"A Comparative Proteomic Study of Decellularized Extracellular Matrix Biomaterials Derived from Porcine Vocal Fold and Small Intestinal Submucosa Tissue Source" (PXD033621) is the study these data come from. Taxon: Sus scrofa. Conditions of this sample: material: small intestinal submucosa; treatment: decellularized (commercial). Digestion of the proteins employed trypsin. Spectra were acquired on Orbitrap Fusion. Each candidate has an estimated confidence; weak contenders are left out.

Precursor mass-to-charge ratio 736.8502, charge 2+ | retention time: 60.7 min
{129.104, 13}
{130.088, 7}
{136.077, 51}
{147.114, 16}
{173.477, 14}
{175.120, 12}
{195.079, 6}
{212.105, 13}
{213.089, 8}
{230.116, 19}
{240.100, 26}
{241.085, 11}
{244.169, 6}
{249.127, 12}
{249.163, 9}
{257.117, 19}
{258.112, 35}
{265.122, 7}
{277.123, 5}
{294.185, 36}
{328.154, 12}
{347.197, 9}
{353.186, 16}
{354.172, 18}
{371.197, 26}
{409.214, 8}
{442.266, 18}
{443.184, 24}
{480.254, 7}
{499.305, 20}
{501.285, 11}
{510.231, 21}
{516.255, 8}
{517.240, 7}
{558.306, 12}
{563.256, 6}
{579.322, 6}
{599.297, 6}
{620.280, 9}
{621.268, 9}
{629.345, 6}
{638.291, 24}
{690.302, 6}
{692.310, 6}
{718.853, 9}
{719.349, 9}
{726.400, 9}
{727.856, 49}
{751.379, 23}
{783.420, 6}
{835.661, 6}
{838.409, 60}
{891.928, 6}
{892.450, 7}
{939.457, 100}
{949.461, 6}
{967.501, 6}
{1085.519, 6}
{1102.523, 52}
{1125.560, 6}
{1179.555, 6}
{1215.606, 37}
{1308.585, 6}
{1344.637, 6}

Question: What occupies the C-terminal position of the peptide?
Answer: Lysine (K).

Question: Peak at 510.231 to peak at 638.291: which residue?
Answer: They sit 128.060 apart, and that matches glutamine (Q) (residue mass 128.059).

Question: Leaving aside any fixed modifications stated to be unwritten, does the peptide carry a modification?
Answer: Yes, it has dioxidation on M9.

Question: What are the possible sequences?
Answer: QELYTSLQM[+31.9898]AEK (prob. 90%)

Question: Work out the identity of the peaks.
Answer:
147.114: y1
347.197: y3
510.231: y4
638.291: y5
751.379: y6
838.409: y7
939.457: y8
1102.523: y9
1215.606: y10
258.112: b2
371.197: b3
129.104: y1-H2O
130.088: y1-NH3
620.280: y5-H2O
621.268: y5-NH3
599.297: y10-H2O²⁺
240.100: b2-H2O
241.085: b2-NH3
353.186: b3-H2O
354.172: b3-NH3
516.255: b4-H2O
517.240: b4-NH3
1179.555: b10-H2O
1308.585: b11-H2O
230.116: a2
727.856: parent-H2O²⁺
265.122: int YT
136.077: Y immonium

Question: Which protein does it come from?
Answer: Clusterin (CLU, Q29549), residues 324 to 335 (shared; other genes: 10).

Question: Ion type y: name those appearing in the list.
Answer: y1, y3, y4, y5, y6, y7, y8, y9 and y10.

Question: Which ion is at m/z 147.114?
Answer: It is y1 at m/z 147.114: the last residue (K), charge 1+.

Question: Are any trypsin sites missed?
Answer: None.